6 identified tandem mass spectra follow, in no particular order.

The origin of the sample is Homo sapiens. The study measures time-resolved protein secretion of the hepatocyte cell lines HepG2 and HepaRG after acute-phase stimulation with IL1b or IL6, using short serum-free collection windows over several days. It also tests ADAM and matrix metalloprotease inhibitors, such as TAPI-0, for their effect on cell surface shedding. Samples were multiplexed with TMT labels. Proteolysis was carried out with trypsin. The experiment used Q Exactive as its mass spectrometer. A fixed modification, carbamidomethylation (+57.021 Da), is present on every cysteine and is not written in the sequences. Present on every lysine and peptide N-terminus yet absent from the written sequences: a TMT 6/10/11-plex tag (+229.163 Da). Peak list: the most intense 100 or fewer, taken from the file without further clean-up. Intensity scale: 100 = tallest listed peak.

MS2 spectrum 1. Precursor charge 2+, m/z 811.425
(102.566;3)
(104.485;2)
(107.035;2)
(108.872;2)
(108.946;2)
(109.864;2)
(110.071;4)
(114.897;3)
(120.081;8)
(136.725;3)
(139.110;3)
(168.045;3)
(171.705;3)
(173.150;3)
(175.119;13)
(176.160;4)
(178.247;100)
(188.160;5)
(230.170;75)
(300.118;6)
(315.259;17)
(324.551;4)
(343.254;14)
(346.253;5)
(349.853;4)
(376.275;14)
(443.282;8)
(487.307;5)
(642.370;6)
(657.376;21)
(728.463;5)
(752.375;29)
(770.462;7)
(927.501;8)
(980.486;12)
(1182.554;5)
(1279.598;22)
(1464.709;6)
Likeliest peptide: LPSDLDGMFIER (almost certain)
Assignments: 120.081 immonium F, 175.119 y_1, 230.170 whole tag, 300.118 int(PSD), 315.259 a_1, 343.254 b_1, 642.370 b_4, 752.375 y_6, 927.501 b_7, 980.486 y_8, 1182.554 y_10, 1279.598 y_11

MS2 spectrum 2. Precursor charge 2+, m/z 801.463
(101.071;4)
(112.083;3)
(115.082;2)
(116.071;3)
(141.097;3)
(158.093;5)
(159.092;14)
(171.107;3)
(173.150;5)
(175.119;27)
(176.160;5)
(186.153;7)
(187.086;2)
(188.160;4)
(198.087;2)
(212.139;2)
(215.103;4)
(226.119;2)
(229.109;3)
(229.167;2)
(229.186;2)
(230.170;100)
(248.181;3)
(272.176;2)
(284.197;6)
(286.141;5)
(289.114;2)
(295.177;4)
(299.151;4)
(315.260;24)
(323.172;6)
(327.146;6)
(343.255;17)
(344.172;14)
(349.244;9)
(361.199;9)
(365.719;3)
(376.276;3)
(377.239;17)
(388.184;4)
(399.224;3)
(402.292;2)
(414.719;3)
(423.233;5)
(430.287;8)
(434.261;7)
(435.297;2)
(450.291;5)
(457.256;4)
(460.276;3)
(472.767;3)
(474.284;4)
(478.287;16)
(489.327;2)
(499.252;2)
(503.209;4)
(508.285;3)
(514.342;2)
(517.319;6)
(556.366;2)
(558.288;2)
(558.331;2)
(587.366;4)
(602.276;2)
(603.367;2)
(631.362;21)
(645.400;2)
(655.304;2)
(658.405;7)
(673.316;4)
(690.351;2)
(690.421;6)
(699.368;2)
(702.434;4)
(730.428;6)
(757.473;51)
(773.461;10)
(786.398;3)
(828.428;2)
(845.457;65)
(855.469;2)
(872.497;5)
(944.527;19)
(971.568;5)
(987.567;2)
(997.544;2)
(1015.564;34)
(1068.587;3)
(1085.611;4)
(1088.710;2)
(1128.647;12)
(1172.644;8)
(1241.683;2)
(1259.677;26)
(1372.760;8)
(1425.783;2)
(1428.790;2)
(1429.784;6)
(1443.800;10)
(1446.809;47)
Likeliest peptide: ISSNVDVALLWR (almost certain)
Assignments: 158.093 y_1-NH3, 159.092 immonium W, 175.119 y_1, 215.103 int(VD), 230.170 whole tag, 284.197 int(VAL), 286.141 int(DVA), 289.114 int(SSN), 315.260 a_1, 343.255 b_1, 344.172 y_2-NH3, 361.199 y_2, 388.184 int(SSNV), 399.224 int(DVAL), 402.292 a_2, 430.287 b_2, 457.256 y_3-NH3, 474.284 y_3, 489.327 a_3, 517.319 b_3, 587.366 y_4, 603.367 a_4, 631.362 b_4, 658.405 y_5, 702.434 a_5, 730.428 b_5, 757.473 y_6, 828.428 b_6-NH3, 845.457 b_6, 855.469 y_7-NH3, 872.497 y_7, 944.527 b_7, 971.568 y_8, 987.567 a_8, 997.544 b_8-H2O, 1015.564 b_8, 1068.587 y_9-NH3, 1085.611 y_9, 1128.647 b_9, 1172.644 y_10, 1259.677 y_11

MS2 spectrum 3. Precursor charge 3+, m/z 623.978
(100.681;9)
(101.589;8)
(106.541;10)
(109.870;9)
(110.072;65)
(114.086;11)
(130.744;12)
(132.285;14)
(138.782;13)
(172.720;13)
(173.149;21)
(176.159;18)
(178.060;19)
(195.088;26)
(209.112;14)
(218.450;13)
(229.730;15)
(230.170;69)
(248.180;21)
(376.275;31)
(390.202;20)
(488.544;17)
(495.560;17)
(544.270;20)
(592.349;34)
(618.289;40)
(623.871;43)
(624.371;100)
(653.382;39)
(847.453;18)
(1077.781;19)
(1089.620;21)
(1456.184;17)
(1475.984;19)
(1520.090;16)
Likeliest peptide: CNNPNGHGHNYK (highly likely)
Assignments: 110.072 immonium H, 230.170 whole tag, 376.275 y_1, 390.202 b_1, 618.289 b_3, 653.382 y_3, 847.453 y_5

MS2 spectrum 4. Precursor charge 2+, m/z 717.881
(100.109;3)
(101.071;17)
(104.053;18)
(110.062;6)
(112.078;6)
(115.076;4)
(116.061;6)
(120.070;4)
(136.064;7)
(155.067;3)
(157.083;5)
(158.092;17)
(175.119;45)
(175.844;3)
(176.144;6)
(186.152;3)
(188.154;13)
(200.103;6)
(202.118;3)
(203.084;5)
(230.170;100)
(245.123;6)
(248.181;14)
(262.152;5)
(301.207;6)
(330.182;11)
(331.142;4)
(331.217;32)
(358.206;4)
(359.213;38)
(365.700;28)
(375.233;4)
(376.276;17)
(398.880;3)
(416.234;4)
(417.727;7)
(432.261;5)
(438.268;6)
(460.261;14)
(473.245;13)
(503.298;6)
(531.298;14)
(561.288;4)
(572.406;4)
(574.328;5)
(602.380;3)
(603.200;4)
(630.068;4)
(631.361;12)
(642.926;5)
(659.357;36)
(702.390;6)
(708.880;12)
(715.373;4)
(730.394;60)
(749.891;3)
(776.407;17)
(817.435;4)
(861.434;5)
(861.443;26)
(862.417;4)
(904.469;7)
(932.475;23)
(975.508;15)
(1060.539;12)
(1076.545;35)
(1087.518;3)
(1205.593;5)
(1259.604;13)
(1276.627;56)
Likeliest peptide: ETAQAMAQLSR (almost certain)
Assignments: 101.071 immonium Q, 104.053 immonium M, 158.092 y_1-NH3, 175.119 y_1, 200.103 int(AQ), 203.084 int(AM), 230.170 whole tag, 245.123 y_2-NH3, 262.152 y_2, 331.142 int(QAM), 331.217 a_1, 358.206 y_3-NH3, 359.213 b_1, 375.233 y_3, 432.261 a_2, 460.261 b_2, 503.298 y_4, 531.298 b_3, 574.328 y_5, 631.361 a_4, 659.357 b_4, 708.880 parent-H2O 2+, 730.394 b_5, 776.407 y_7, 861.434 b_6, 904.469 y_8, 932.475 b_7, 975.508 y_9, 1060.539 b_8, 1076.545 y_10

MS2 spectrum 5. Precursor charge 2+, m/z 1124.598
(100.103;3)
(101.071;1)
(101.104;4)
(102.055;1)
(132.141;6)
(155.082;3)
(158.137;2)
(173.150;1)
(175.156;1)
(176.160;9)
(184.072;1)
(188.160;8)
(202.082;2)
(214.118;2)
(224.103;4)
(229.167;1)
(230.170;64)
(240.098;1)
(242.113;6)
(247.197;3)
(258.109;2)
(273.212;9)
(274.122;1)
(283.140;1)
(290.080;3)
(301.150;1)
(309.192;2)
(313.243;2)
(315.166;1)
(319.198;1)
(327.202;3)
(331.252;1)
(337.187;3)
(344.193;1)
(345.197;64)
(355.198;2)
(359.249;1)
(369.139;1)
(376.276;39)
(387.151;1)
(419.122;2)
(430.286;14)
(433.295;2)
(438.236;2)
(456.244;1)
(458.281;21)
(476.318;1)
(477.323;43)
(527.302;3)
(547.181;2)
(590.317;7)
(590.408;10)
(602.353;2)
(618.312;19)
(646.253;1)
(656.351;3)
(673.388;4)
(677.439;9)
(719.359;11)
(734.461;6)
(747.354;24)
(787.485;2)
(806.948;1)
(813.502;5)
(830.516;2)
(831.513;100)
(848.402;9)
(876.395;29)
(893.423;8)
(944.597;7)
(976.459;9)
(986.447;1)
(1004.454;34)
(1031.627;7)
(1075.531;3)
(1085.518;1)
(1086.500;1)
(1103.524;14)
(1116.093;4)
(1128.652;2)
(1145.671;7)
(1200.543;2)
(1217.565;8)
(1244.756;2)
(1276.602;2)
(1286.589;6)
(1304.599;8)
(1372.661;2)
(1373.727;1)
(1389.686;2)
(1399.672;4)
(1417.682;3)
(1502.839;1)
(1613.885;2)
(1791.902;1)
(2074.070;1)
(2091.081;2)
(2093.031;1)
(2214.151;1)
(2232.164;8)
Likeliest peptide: DICEEQVNSLPGSITK (almost certain)
Assignments: 101.071 immonium Q, 102.055 immonium E, 155.082 int(PG), 184.072 int(NS-H2O), 202.082 int(NS), 214.118 int(VN), 224.103 int(PGS-H2O), 230.170 whole tag, 240.098 int(EQ-H2O), 242.113 int(PGS), 258.109 int(EQ), 274.122 int(IC), 283.140 int(VNS-H2O), 290.080 int(CE), 301.150 int(VNS), 315.166 int(NSL), 345.197 b_1, 355.198 int(SLPG), 359.249 y_1-NH3, 369.139 int(EEQ-H2O), 376.276 y_1, 387.151 int(EEQ), 419.122 int(CEE), 430.286 a_2, 456.244 int(PGSIT), 458.281 b_2, 477.323 y_2, 547.181 int(CEEQ), 590.317 a_3, 590.408 y_3, 618.312 b_3, 677.439 y_4, 719.359 a_4, 734.461 y_5, 747.354 b_4, 806.948 y_13-H2O 2+, 813.502 y_6-H2O, 831.513 y_6, 848.402 a_5, 876.395 b_5, 944.597 y_7, 976.459 a_6, 986.447 b_6-H2O, 1004.454 b_6, 1031.627 y_8, 1075.531 a_7, 1085.518 b_7-H2O, 1086.500 b_7-NH3, 1103.524 b_7, 1116.093 parent-NH3 2+, 1128.652 y_9-NH3, 1145.671 y_9, 1200.543 b_8-NH3, 1217.565 b_8, 1276.602 a_9, 1286.589 b_9-H2O, 1304.599 b_9, 1389.686 a_10, 1399.672 b_10-H2O, 1417.682 b_10

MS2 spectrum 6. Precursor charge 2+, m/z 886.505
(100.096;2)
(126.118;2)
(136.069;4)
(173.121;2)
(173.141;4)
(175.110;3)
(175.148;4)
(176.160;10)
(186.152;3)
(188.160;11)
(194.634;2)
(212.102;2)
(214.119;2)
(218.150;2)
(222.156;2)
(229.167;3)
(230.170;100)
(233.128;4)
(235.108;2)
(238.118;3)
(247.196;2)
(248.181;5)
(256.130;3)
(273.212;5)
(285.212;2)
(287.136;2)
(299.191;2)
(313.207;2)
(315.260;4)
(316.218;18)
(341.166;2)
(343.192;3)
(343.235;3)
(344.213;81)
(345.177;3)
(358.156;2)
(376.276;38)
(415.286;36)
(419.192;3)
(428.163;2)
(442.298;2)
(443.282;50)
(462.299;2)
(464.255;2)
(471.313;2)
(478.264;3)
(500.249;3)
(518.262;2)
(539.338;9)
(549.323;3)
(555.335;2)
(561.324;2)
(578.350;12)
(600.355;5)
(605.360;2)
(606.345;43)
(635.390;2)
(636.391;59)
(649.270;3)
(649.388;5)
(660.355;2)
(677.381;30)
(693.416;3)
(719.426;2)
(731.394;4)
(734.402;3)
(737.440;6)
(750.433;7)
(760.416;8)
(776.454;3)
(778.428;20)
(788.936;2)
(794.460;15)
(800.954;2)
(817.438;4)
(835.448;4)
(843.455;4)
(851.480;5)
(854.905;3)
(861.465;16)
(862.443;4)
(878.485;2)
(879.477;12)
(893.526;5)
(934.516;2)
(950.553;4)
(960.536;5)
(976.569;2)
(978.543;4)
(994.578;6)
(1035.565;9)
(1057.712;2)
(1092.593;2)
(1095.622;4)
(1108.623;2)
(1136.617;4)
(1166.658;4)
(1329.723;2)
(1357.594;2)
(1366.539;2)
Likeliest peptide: NVYATTVGTPYK (almost certain)
Assignments: 126.118 reporter ion, 230.170 whole tag, 235.108 int(YA), 238.118 int(GTP-H2O), 256.130 int(GTP), 316.218 a_1, 344.213 b_1, 376.276 y_1, 415.286 a_2, 419.192 int(GTPY), 443.282 b_2, 539.338 y_2, 578.350 a_3, 606.345 b_3, 636.391 y_3, 649.388 a_4, 660.355 b_4-NH3, 677.381 b_4, 719.426 y_4-H2O, 737.440 y_4, 750.433 a_5, 760.416 b_5-H2O, 776.454 y_5-H2O, 778.428 b_5, 794.460 y_5, 851.480 a_6, 861.465 b_6-H2O, 862.443 b_6-NH3, 879.477 b_6, 893.526 y_6, 950.553 a_7, 960.536 b_7-H2O, 976.569 y_7-H2O, 978.543 b_7, 994.578 y_7, 1035.565 b_8, 1095.622 y_8, 1108.623 a_9, 1136.617 b_9, 1166.658 y_9, 1329.723 y_10